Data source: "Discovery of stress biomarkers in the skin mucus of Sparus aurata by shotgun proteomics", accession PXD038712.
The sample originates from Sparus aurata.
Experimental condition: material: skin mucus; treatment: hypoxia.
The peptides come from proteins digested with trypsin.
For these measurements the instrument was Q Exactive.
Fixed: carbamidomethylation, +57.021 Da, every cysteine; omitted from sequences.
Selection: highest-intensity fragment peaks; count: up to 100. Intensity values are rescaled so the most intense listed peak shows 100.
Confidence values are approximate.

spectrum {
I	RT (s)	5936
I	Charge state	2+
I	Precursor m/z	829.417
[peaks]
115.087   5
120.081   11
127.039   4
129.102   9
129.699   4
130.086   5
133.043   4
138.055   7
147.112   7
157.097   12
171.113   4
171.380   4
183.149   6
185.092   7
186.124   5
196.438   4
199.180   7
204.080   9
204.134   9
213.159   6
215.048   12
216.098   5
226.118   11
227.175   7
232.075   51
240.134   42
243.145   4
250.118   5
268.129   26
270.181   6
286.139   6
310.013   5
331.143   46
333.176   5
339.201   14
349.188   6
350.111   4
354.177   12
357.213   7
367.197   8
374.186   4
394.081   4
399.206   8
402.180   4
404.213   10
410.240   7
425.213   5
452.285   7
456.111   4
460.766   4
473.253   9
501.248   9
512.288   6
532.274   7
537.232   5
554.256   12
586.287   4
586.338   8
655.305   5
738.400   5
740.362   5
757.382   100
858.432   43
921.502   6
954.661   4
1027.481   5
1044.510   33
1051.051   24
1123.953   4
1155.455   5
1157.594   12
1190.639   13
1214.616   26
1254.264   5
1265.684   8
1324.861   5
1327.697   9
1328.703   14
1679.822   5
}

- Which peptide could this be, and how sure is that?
  1. ACVLGLWTPQQAEGK [fairly high, 90%]

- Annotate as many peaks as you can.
  757.382 → y(7)
232.075 → b(2)
331.143 → b(3)
858.432 → y(8)
1044.510 → y(9)
1214.616 → y(11)
1328.703 → y(12) M+1
1157.594 → y(10)
354.177 → internal PQQ
554.256 → internal PQQAE
226.118 → internal PQ
404.213 → y(4)
204.134 → y(2)
501.248 → b(5)
1327.697 → y(12)
473.253 → a(5)
204.080 → a(2)
129.102 → y(1)-H2O
532.274 → y(5)
147.112 → y(1)
213.159 → internal VL
270.181 → internal VLG
333.176 → y(3)
186.124 → y(2)-H2O
130.086 → y(1)-NH3
425.213 → internal PQQA
740.362 → y(7)-NH3
1027.481 → y(9)-NH3
171.113 → internal LG
133.043 → imm C(cam)

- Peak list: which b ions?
  b2, b3 and b5.

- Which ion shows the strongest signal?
  Identity of m/z 757.382: y(7) - the last 7 residues (PQQAEGK), charge 1+.